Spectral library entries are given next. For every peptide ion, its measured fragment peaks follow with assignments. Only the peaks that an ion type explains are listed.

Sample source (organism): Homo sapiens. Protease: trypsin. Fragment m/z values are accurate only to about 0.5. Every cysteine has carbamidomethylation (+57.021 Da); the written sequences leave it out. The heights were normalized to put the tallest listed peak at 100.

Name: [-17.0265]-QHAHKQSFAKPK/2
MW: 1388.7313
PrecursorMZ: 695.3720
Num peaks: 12
129.1 58 y1-H2O
147.1 21 y1
226.1 32 y2-H2O
244.1 100 y2
429.1 19 a4
457.1 27 b4
585.1 16 b5
677.4 18 y6
686.2 77 p-H2O^2+
713.3 14 b6
1018.4 38 b9
1146.4 40 b10
Match confidence: high, 95%

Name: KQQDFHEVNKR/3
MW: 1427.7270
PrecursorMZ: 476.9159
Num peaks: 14
129.0 100 b2^2+
175.1 47 y1
239.1 12 b2-H2O
240.1 15 b2-NH3
391.7 26 y6^2+ or y9^3+
465.2 33 y7^2+
471.1 24 p-H2O^3+
500.1 17 b4
516.3 31 y4
645.3 35 y5
646.3 12 y5 isotope
647.2 17 b5
651.1 13 y10^2+
782.4 12 y6
Match confidence: very high, 99%

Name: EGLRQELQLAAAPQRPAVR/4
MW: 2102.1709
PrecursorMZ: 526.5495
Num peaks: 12
159.1 82 a2
175.1 40 y1
187.1 50 b2
412.2 32 y7^2+
483.2 45 y9^2+
518.7 100 y10^2+
522.2 52 p-H2O^4+
575.3 78 y11^2+
639.4 44 y12^2+
689.8 89 b13^2+
713.3 29 b6
826.4 29 b7
Match confidence: very high, 99%